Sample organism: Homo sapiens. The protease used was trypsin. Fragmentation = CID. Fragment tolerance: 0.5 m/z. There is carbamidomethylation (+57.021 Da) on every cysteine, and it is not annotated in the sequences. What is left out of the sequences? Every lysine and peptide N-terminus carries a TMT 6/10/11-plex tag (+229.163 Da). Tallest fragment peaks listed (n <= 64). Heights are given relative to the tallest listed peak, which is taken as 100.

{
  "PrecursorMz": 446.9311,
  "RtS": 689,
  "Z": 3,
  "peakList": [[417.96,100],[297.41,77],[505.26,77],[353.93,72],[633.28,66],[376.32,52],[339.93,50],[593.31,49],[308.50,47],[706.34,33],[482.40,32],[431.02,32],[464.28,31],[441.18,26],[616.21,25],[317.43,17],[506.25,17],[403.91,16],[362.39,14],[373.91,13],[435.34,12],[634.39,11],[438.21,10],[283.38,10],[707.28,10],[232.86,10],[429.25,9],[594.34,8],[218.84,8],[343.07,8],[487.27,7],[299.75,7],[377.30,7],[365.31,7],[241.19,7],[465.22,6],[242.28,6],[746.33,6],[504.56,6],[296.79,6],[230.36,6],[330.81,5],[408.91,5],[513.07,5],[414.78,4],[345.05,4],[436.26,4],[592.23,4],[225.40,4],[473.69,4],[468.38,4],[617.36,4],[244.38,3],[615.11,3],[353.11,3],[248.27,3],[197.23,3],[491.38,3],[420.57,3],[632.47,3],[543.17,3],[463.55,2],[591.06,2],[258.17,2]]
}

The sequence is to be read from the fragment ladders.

Given a precursor m/z of 446.9311 and a charge of 3+, the neutral mass equals 1337.771 Da.

Stepping through the y ions from the C-terminus, beginning from water plus a proton (19.018):
y1 376.32: +357.30 = K(+229.16)
y2 505.26: +128.94 = E
y3 633.28: +128.02 = Q
From the end of the y ladder to the whole peptide (MH+): 705.50 = a gap, left open

Take a proton (1.007) as the start and read the b series from the N-terminus:
b2 464.28: +463.27 = maybe A + Y, or F + S, or H + P, or M(+15.99) + S, after taking off the terminal +229.16; order not shown
b3 593.31: +129.03 = E
b4 706.34: +113.03 = L/I
MH+ minus water minus the last b ion: 614.43 = a gap, left open

The steps fix <463.27>ELQEK, where a mass stands for residues that they leave open. Read L as L or I.

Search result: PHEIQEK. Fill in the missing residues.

463.27: [TMT6plex]-PH, 463.275 by calculation
Calculated mass 1337.771 Da; observed 1337.771 Da.

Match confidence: confident, 98%
Fragment annotation:
232.86: b2²⁺
297.41: b3²⁺
317.43: y3²⁺
353.93: b4²⁺
373.91: y4²⁺
376.32: y1
377.30: y1+i
417.96: b5²⁺
429.25: y5-H2O²⁺
438.21: y5²⁺
441.18: precursor-H2O³⁺
464.28: b2
465.22: b2+i
482.40: b6²⁺
487.27: y2-H2O
505.26: y2
506.25: y2+i
593.31: b3
594.34: b3+i
633.28: y3
634.39: y3+i
706.34: b4
707.28: b4+i